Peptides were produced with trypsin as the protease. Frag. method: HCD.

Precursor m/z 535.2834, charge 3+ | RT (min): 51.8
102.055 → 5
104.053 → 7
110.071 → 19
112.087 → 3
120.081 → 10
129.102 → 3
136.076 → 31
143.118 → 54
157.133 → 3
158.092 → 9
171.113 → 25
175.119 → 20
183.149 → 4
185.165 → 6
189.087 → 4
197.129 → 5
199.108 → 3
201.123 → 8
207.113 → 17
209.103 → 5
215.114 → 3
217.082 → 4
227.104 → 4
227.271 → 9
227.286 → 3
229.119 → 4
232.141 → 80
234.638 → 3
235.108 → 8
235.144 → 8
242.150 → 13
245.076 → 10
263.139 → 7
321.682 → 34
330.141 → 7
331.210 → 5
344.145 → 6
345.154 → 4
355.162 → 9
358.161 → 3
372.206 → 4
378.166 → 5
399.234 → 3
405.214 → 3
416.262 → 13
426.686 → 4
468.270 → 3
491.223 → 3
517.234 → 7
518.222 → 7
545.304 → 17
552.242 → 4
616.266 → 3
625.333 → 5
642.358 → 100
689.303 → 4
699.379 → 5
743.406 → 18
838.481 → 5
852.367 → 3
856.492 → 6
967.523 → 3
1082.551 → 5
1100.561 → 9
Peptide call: GLAYVDELTPEQIR
Est. probability: 99%
Alternative assignments: none found
Share of listed intensity explained: 67%
Backbone bonds with an ion: 10 of 13
Observed mass: 1602.828 Da
Order taken from the database: G1-L2, D6-E7, Q12-I13
Peaks accounted for: immonium E = 102.06, immonium R-NH3 = 112.09, immonium Y = 136.08, a2 = 143.12, y1-NH3 = 158.09, b2 = 171.11, y1 = 175.12, int. TP = 199.11, int. AY-CO = 207.11, int. DE-CO = 217.08, int. PE = 227.10, int. AY = 235.11, int. YV-CO = 235.14, b3 = 242.15, int. DE = 245.08, int. YV = 263.14, y5++ = 321.68, int. VDE = 344.15, int. PEQ = 355.16, int. DEL = 358.16, y6++ = 372.21, int. YVD = 378.17, y3-NH3 = 399.23, b4 = 405.21, y3 = 416.26, y4 = 545.30, y5-NH3 = 625.33, y5 = 642.36, y6 = 743.41, y7-H2O = 838.48, y7 = 856.49, y8-H2O = 967.52, y9-H2O = 1082.55, y9 = 1100.56